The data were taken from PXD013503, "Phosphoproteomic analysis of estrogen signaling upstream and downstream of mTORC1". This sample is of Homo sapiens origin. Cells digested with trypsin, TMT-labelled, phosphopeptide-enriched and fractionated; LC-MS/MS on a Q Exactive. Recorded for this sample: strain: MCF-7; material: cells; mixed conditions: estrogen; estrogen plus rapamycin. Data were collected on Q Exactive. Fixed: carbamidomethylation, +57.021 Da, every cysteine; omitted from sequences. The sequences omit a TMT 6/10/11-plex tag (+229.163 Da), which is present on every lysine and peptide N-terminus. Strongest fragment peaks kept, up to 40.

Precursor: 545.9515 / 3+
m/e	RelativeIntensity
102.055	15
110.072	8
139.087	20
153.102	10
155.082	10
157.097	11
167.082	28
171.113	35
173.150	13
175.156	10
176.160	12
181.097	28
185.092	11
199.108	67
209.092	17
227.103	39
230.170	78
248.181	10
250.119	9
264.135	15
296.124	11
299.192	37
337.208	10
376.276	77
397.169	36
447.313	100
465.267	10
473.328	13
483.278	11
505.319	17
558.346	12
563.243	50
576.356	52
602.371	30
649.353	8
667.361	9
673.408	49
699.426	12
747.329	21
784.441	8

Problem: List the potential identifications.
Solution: S[Phospho]PSPSPTPEAK, probability 0.98

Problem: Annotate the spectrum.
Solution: {"immonium E": 102.055, "internal PS-CO": 157.097, "internal PS-H2O": 167.082, "internal PT-CO": 171.113, "internal PT-H2O": 181.097, "internal PS": 185.092, "internal PT": 199.108, "internal PE-H2O": 209.092, "internal PE": 227.103, "tag ion": 230.170, "y4(2+)": 337.208, "y1": 376.276, "b1": 397.169, "y2": 447.313, "b3-H3PO4": 483.278, "y3-H2O": 558.346, "b3-H2O": 563.243, "y3": 576.356, "b5-H3PO4": 667.361, "y4": 673.408, "b5-H2O": 747.329}

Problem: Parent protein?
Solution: SWI/SNF complex subunit SMARCC2 (SMARCC2, Q8TAQ2), residues 302 to 312.

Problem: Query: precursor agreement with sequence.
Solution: Calculated m/z 545.9514 implies an error of +0.3 ppm.